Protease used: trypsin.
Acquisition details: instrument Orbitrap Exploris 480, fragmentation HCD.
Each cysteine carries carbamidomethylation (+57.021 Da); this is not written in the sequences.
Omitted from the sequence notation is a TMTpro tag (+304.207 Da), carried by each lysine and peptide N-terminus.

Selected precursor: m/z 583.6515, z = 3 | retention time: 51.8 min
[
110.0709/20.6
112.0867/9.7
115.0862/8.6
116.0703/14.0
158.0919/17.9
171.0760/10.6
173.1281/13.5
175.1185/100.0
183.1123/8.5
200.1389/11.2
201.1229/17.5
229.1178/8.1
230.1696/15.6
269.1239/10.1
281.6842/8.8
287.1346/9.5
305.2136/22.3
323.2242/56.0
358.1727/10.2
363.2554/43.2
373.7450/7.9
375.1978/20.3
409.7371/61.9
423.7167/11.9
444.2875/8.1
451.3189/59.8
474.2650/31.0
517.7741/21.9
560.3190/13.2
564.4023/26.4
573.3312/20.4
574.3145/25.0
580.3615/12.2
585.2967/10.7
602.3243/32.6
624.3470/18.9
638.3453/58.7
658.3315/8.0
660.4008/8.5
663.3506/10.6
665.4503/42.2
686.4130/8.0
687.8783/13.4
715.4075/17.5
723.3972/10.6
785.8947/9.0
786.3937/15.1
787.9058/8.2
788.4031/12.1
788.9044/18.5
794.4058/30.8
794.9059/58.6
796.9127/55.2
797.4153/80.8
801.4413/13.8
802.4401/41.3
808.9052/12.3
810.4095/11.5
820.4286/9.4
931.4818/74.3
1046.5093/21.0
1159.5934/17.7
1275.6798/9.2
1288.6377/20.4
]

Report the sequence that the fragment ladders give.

The neutral mass is 1747.933 Da for the 3+ precursor at m/z 583.6515.

The y series goes from the C-terminus, and its starting value is water plus a proton (19.018):
y1 175.1185: +156.1007 = R
y3 375.1978: +200.0793 = maybe A + E; order not shown
y4 474.2650: +99.0672 = V
y5 602.3243: +128.0593 = Q
y6 715.4075: +113.0832 = L/I
y7 802.4401: +87.0326 = S
y8 931.4818: +129.0417 = E
y9 1046.5093: +115.0275 = D
y10 1159.5934: +113.0841 = L/I
y11 1288.6377: +129.0443 = E
Remaining mass between the last y ion and MH+: 460.30 = R with the terminal +304.21

Putting the steps together: RELDESLQV[gap 200.0793]R. This is not a full sequence. Read L as L or I.

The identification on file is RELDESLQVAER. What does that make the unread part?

200.0793: AE, 200.080 by calculation
Calculated mass 1747.939 Da; observed 1747.933 Da.

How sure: very high, 99%
Ions assigned: 112.0867 [immonium R-NH3], 158.0919 [y1-NH3], 173.1281 [internal SL-CO], 175.1185 [y1], 183.1123 [internal SL-H2O], 201.1229 [internal SL], 229.1178 [internal LD], 287.1346 [y2-NH3], 305.2136 [whole tag], 358.1727 [y3-NH3], 375.1978 [y3], 409.7371 [b4++], 474.2650 [y4], 517.7741 [b6++], 573.3312 [b2-NH3], 574.3145 [b7++], 585.2967 [y5-NH3], 602.3243 [y5], 638.3453 [b8++], 686.4130 [b3-NH3], 687.8783 [b9++], 715.4075 [y6], 723.3972 [b10++], 801.4413 [b4-NH3], 802.4401 [y7], 931.4818 [y8], 1046.5093 [y9], 1159.5934 [y10], 1275.6798 [b8], 1288.6377 [y11]